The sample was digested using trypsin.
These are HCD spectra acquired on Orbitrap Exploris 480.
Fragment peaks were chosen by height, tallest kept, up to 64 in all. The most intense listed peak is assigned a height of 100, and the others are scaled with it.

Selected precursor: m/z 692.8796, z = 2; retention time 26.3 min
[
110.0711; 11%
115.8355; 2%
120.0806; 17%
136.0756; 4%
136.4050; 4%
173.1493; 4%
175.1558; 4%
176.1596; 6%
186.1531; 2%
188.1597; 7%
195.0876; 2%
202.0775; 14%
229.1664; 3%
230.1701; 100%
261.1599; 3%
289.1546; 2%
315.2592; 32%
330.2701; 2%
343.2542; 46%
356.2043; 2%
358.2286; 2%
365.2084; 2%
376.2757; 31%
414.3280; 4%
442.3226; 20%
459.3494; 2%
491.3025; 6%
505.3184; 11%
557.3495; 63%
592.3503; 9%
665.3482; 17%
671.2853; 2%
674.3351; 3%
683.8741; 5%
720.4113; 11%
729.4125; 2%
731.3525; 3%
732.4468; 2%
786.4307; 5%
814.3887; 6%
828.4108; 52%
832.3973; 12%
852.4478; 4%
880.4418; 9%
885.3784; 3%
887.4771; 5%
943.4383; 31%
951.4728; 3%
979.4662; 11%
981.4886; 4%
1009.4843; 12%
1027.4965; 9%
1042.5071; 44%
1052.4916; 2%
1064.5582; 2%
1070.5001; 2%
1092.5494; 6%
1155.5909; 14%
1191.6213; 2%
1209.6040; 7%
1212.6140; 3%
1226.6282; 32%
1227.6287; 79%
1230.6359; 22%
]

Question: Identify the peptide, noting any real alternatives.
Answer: [+229.1629]-IVDYC[+57.0215]EK[+229.1629]
Confidence: 99%

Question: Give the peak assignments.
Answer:
376.2757 → y1
505.3184 → y2
665.3482 → y3
828.4108 → y4
943.4383 → y5
1042.5071 → y6
343.2542 → b1
442.3226 → b2
557.3495 → b3
720.4113 → b4
880.4418 → b5
1009.4843 → b6
315.2592 → a1
414.3280 → a2
852.4478 → a5
981.4886 → a6
683.8741 → p-H2O(2+)
136.0756 → immonium Y
230.1701 → tag ion
Likely also present: [+229.1629]-QSNDGTFLVTGHTDK[+229.1629], 3+, precursor 693.37. Ions: y2 491.3025, y3 592.3503, b4 674.3351, y4 729.4125, b5 731.3525, y5 786.4307, b6 832.3973, y6 887.4771, b7 979.4662, b8 1092.5494, b9 1191.6213